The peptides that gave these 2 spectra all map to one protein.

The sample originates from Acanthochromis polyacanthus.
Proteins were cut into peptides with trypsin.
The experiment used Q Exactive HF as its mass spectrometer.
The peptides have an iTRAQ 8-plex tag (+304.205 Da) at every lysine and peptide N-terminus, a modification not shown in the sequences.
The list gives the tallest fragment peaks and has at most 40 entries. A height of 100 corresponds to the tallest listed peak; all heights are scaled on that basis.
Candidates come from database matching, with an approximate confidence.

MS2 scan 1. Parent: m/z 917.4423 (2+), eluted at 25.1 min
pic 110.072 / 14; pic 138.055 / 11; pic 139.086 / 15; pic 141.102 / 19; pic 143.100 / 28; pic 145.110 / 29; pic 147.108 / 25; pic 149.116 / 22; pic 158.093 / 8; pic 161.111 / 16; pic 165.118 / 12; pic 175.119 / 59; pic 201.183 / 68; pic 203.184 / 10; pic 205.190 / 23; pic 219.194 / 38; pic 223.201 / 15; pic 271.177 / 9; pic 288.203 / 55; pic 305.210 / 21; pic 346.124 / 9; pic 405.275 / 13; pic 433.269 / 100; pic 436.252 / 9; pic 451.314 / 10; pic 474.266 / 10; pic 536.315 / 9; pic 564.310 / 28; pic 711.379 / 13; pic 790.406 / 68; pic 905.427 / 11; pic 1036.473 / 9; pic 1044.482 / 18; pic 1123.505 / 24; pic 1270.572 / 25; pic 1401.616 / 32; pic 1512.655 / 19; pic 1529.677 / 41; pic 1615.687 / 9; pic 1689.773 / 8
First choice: QMFSMDTNTGEIR [99%]
Ion assignments:
y1-NH3 158.093
y1 175.119
y2-NH3 271.177
y2 288.203
cleaved tag 305.210
a1 405.275
b1 433.269
y4 474.266
a2 536.315
b2 564.310
b3 711.379
y7 790.406
y8 905.427
y9 1036.473
b6 1044.482
y10 1123.505
y11 1270.572
y12 1401.616

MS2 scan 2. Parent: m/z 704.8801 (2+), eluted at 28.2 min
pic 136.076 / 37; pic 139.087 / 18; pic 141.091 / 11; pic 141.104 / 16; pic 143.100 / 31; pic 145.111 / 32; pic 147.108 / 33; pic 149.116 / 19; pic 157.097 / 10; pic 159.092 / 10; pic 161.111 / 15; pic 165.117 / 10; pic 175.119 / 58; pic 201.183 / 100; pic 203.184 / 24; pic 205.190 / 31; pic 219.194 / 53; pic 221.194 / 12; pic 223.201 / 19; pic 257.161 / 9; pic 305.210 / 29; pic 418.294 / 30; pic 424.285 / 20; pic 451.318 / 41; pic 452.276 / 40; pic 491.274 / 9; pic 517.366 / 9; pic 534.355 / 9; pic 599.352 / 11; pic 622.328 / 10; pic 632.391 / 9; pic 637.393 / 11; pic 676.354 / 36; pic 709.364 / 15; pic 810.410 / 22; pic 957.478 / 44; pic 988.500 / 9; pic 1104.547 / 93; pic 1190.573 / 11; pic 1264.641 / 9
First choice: FFTSGSGFVR [99%]
Ion assignments:
y1 175.119
y2-NH3 257.161
cleaved tag 305.210
a1 424.285
b1 452.276
b2 599.352
y6 622.328
y7 709.364
y8 810.410
y9 957.478
b7 988.500

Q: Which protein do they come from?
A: Protocadherin gamma-C3 (A0A3Q1EQJ9).

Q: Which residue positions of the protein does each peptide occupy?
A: QMFSMDTNTGEIR (292-304), FFTSGSGFVR (824-833).

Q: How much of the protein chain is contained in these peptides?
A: 23 of 998 residues covered (2%).